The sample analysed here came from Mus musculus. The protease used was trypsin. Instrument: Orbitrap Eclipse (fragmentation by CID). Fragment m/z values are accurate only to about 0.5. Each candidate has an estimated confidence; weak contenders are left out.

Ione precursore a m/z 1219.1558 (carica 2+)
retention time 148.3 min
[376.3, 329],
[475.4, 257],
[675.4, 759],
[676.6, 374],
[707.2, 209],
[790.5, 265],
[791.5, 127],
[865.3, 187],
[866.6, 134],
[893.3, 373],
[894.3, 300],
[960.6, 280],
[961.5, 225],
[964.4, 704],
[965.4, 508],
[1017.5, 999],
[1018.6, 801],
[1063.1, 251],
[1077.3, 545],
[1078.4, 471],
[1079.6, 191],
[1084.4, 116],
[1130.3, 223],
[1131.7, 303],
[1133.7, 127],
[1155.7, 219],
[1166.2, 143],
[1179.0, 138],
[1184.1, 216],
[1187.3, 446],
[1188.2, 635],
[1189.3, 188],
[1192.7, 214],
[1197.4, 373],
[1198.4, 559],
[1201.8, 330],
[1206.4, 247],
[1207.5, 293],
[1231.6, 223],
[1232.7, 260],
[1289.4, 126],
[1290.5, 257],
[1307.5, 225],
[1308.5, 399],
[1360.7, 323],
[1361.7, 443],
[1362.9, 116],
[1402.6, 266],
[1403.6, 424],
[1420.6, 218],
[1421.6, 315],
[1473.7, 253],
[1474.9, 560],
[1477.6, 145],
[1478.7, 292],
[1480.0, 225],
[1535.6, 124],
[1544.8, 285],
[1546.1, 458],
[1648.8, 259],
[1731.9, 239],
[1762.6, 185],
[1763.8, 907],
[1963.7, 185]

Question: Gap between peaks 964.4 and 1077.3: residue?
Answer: They sit 112.9 apart, and that matches leucine or isoleucine (L/I) (residue mass 113.1).

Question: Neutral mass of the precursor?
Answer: 2436.297 Da, which is the difference m/z − 1.00728 multiplied by 2.

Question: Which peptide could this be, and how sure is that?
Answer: [+229.1629]-ESC[+57.0215]TWALETLGGLDTVVK[+229.1629]
Probability: 99%

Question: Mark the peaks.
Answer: y8 = 1017.5; y8 isotope = 1018.6; y4 = 675.4; b6 = 964.4; b7 = 1077.3; b6 isotope = 965.4; b7 isotope = 1078.4; y4 isotope = 676.6; b5 = 893.3; y1 = 376.3; y11 = 1360.7; y13 = 1544.8; y7 = 960.6; b10-H2O = 1402.6; y5 = 790.5; y2 = 475.4; y12 = 1473.7; b8 = 1206.4; b9 = 1307.5; y10 = 1231.6; b10 = 1420.6; b4 = 707.2; a5 = 865.3; b14 = 1762.6; b11 = 1477.6; y5 isotope = 791.5; b9-H2O = 1289.4

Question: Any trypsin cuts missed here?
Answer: Count: 0.